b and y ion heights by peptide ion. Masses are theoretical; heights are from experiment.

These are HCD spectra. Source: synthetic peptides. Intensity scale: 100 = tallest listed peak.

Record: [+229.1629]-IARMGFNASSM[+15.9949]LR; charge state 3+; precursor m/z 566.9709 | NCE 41
	175.119[100.0] y(1)
	285.700[21.0] b(3)²⁺
	288.203[21.0] y(2)
	343.254[31.0] b(1)
	351.220[3.0] b(4)²⁺
	379.731[6.0] b(5)²⁺
	414.291[20.0] b(2)
	453.265[11.0] b(6)²⁺
	510.287[43.0] b(7)²⁺
	522.270[41.0] y(4)
	545.805[29.0] b(8)²⁺
	589.321[44.0] b(9)²⁺
	609.302[6.0] y(5)
	632.837[58.0] b(10)²⁺
	680.340[3.0] y(6)
	706.355[6.0] b(11)²⁺
	794.383[3.0] y(7)
	1019.566[5.0] b(7)
	1177.635[2.0] b(9)
	1264.667[4.0] b(10)

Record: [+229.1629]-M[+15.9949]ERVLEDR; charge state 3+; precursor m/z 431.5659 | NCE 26
	175.119[100.0] y(1)
	266.640[5.0] y(4)²⁺
	290.146[58.0] y(2)
	331.678[13.0] b(3)²⁺
	394.225[21.0] y(6)²⁺
	419.188[20.0] y(3)
	437.755[5.0] b(5)²⁺
	458.746[11.0] y(7)²⁺
	502.276[49.0] b(6)²⁺
	506.248[9.0] b(2)
	532.273[31.0] y(4)
	559.789[66.0] b(7)²⁺
	631.341[21.0] y(5)

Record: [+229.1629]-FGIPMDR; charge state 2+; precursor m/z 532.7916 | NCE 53
	175.119[100.0] y(1)
	290.146[6.0] y(2)
	377.239[37.0] b(1)
	421.186[3.0] y(3)
	434.260[97.0] b(2)
	518.239[13.0] y(4)
	547.344[25.0] b(3)
	688.345[2.0] y(6)

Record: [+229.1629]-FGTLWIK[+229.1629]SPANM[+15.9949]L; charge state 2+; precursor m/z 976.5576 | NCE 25
	377.239[44.0] b(1)
	393.180[6.0] y(3)
	434.260[11.0] b(2)
	535.308[28.0] b(3)
	561.270[69.0] y(5)
	648.302[21.0] y(6)
	648.392[58.0] b(4)
	652.910[40.0] b(7)²⁺
	696.426[62.0] b(8)²⁺
	780.471[52.0] b(10)²⁺
	834.471[64.0] b(5)
	837.493[100.0] b(11)²⁺
	911.010[97.0] b(12)²⁺
	947.555[73.0] b(6)
	1005.560[58.0] y(7)
	1118.644[34.0] y(8)
	1391.845[45.0] b(8)
	1417.807[12.0] y(10)
	1518.855[7.0] y(11)

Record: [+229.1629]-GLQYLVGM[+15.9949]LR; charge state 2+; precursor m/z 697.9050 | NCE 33
	175.119[100.0] y(1)
	287.192[36.0] b(1)
	288.203[27.0] y(2)
	400.276[53.0] b(2)
	435.238[2.0] y(3)
	492.260[14.0] y(4)
	528.334[56.0] b(3)
	554.813[2.0] y(9)²⁺
	591.328[9.0] y(5)
	691.398[71.0] b(4)
	704.412[10.0] y(6)
	804.482[53.0] b(5)
	867.476[11.0] y(7)
	903.550[36.0] b(6)
	960.572[19.0] b(7)
	995.534[7.0] y(8)
	1107.607[6.0] b(8)
	1108.618[8.0] y(9)
	1220.691[4.0] b(9)

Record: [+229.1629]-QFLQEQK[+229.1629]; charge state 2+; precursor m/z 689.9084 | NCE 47
	358.229[100.0] b(1)
	376.276[31.0] y(1)
	504.334[19.0] y(2)
	505.297[53.0] b(2)
	618.381[24.0] b(3)
	633.377[16.0] y(3)
	746.440[16.0] b(4)
	761.435[10.0] y(4)
	874.520[5.0] y(5)
	875.482[6.0] b(5)
	1003.541[4.0] b(6)

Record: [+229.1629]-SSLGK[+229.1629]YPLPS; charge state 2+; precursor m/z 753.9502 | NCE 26
	203.103[9.0] y(2)
	317.202[2.0] b(1)
	404.234[2.0] b(2)
	413.239[4.0] y(4)
	466.302[3.0] b(5)²⁺
	517.318[3.0] b(3)
	547.834[18.0] b(6)²⁺
	576.303[1.0] y(5)
	595.853[1.0] y(9)²⁺
	596.361[4.0] b(7)²⁺
	652.903[100.0] b(8)²⁺
	701.429[3.0] b(9)²⁺
	931.598[2.0] b(5)
	990.582[2.0] y(7)
	1094.661[4.0] b(6)
	1304.798[2.0] b(8)

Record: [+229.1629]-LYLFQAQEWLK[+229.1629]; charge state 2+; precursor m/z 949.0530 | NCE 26
	343.254[86.0] b(1)
	376.276[100.0] y(1)
	489.360[43.0] y(2)
	506.318[69.0] b(2)
	619.402[90.0] b(3)
	675.439[66.0] y(3)
	766.470[67.0] b(4)
	777.930[7.0] y(10)²⁺
	804.482[34.0] y(4)
	894.529[62.0] b(5)
	932.540[50.0] y(5)
	965.566[46.0] b(6)
	1003.577[65.0] y(6)
	1093.624[29.0] b(7)
	1131.636[54.0] y(7)
	1222.667[59.0] b(8)
	1278.704[72.0] y(8)
	1391.788[45.0] y(9)
	1408.746[32.0] b(9)
	1521.830[40.0] b(10)
	1554.852[49.0] y(10)

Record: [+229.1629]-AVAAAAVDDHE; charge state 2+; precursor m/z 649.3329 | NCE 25
	285.119[52.0] y(2)
	301.207[10.0] b(1)
	400.146[42.0] y(3)
	400.276[11.0] b(2)
	471.313[7.0] b(3)
	515.173[22.0] y(4)
	542.350[14.0] b(4)
	575.806[100.0] b(10)²⁺
	613.387[18.0] b(5)
	614.242[7.0] y(5)
	684.424[23.0] b(6)
	685.279[6.0] y(6)
	756.316[4.0] y(7)
	783.493[17.0] b(7)
	898.520[33.0] b(8)
	997.458[6.0] y(10)
	1013.547[58.0] b(9)

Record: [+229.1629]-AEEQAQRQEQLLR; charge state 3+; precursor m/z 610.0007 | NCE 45
	175.119[100.0] y(1)
	288.203[14.0] y(2)
	301.207[23.0] b(1)
	401.287[10.0] y(3)
	430.250[48.0] b(2)
	521.778[10.0] b(7)²⁺
	529.346[19.0] y(4)
	559.292[52.0] b(3)
	571.325[2.0] y(9)²⁺
	585.807[6.0] b(8)²⁺
	650.328[28.0] b(9)²⁺
	658.388[14.0] y(5)
	687.351[36.0] b(4)
	699.876[4.0] y(11)²⁺
	714.357[23.0] b(10)²⁺
	758.388[16.0] b(5)
	764.397[2.0] y(12)²⁺
	770.899[2.0] b(11)²⁺
	786.447[17.0] y(6)
	827.442[4.0] b(12)²⁺
	886.447[8.0] b(6)

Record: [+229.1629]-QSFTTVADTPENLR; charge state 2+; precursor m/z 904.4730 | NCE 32
	175.119[18.0] y(1)
	288.203[4.0] y(2)
	358.229[36.0] b(1)
	402.246[16.0] y(3)
	445.261[20.0] b(2)
	531.289[1.0] y(4)
	592.329[15.0] b(3)
	628.341[14.0] y(5)
	693.377[15.0] b(4)
	729.389[100.0] y(6)
	794.425[17.0] b(5)
	844.416[6.0] y(7)
	893.493[16.0] b(6)
	915.453[12.0] y(8)
	964.530[10.0] b(7)
	1014.521[7.0] y(9)
	1079.557[52.0] b(8)
	1115.569[8.0] y(10)
	1180.605[12.0] b(9)
	1216.617[10.0] y(11)
	1363.685[7.0] y(12)
	1406.700[4.0] b(11)
	1450.717[15.0] y(13)
	1520.743[2.0] b(12)
	1633.827[3.0] b(13)

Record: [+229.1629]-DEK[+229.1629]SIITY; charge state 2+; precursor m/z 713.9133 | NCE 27
	182.081[2.0] y(1)
	283.129[6.0] y(2)
	345.197[7.0] b(1)
	459.768[8.0] b(4)²⁺
	474.240[4.0] b(2)
	516.310[47.0] b(5)²⁺
	572.853[100.0] b(6)²⁺
	623.376[62.0] b(7)²⁺
	918.530[1.0] b(4)
	953.587[3.0] y(6)
	1031.614[3.0] b(5)
	1082.630[5.0] y(7)
	1144.698[4.0] b(6)

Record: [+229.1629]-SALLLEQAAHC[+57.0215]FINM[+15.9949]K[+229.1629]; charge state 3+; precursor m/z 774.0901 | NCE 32
	317.202[10.0] b(1)
	319.181[1.0] y(3)²⁺
	376.276[41.0] y(1)
	388.239[15.0] b(2)
	501.323[33.0] b(3)
	523.311[16.0] y(2)
	529.272[5.0] y(6)²⁺
	597.802[70.0] y(7)²⁺
	614.407[80.0] b(4)
	632.367[80.0] b(10)²⁺
	633.320[15.0] y(8)²⁺
	637.354[61.0] y(3)
	668.839[10.0] y(9)²⁺
	712.382[94.0] b(11)²⁺
	727.492[72.0] b(5)
	732.868[8.0] y(10)²⁺
	750.438[40.0] y(4)
	785.916[59.0] b(12)²⁺
	797.389[4.0] y(11)²⁺
	842.458[41.0] b(13)²⁺
	853.931[5.0] y(12)²⁺
	856.534[66.0] b(6)
	897.507[50.0] y(5)
	899.480[25.0] b(14)²⁺
	910.473[6.0] y(13)²⁺
	972.997[5.0] b(15)²⁺
	984.593[34.0] b(7)
	1002.534[5.0] y(15)²⁺
	1055.630[56.0] b(8)
	1057.537[59.0] y(6)
	1126.667[100.0] b(9)
	1194.596[20.0] y(7)
	1263.726[4.0] b(10)
	1265.633[7.0] y(8)
	1336.670[4.0] y(9)